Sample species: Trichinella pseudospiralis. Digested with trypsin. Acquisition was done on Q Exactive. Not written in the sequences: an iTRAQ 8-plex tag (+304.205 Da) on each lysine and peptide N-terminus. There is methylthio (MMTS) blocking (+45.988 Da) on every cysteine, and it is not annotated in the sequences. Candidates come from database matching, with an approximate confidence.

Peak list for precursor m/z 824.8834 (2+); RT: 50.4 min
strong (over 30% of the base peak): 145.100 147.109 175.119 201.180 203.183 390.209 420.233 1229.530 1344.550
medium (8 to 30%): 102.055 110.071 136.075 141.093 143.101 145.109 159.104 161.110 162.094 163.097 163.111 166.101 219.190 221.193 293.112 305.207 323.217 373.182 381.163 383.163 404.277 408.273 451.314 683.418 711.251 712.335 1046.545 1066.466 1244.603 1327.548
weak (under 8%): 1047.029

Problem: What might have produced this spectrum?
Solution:
1. N[Deamidated]YELLCGDNTR, probability 99%

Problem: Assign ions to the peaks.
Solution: 175.119 is y1; 390.209 is y3; 711.251 is y6; 1066.466 is y9; 1229.530 is y10; 420.233 is b1; 712.335 is b3; 373.182 is y3-NH3; 102.055 is immonium E; 136.075 is immonium Y